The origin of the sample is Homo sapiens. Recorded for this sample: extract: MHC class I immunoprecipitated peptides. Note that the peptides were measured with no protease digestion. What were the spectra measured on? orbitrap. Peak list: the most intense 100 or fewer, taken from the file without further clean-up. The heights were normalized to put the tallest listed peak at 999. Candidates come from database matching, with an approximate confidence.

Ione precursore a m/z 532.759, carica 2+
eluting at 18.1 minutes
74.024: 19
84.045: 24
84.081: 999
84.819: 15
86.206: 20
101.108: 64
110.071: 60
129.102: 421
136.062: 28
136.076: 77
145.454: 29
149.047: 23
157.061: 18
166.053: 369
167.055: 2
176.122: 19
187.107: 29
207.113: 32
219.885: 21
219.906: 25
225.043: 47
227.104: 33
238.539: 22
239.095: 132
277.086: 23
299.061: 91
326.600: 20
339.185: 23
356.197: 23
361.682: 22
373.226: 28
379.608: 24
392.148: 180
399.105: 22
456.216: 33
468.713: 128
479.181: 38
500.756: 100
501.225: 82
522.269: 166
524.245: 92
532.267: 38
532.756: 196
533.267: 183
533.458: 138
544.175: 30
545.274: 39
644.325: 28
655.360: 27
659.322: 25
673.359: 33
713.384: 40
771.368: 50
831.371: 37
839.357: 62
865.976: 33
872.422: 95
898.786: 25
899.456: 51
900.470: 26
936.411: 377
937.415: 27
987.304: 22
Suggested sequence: KPMKTSPEM[Oxidation] (high)
Modifications: oxidation on M9
Elemental formula: C44H77N11O15S2
Monoisotopic mass: 1063.5042 Da
Explained intensity: 55%
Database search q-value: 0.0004
Source protein: Proliferation marker protein Ki-67 (MKI67, P46013)
Location: 3123-3131
Species: Homo sapiens
Precursor neutral mass: 1063.503 Da
Order not fixed by the main ion series: M3-T5, P7-E8
Annotation: imm. E-H2O (84.045) | imm. K-NH3 (84.081) | a1+ (101.108) | y1+ (166.053) | y1+ M+1 (167.055) | y2-H2O+ (277.086) | b3-H2O+ (339.185) | y3+ (392.148) | y8++ (468.713) | y4+ (479.181) | precursor-CH4SO++ (500.756) | precursor-NH3++ (524.245) | precursor++ (532.756) | PMKTS internal (545.274) | y6-CH4SO+ (644.325) | b6-H2O+ (655.360) | b6+ (673.359) | y7+ (839.357) | b8+ (899.456) | y8+ (936.411) | y8+ M+1 (937.415)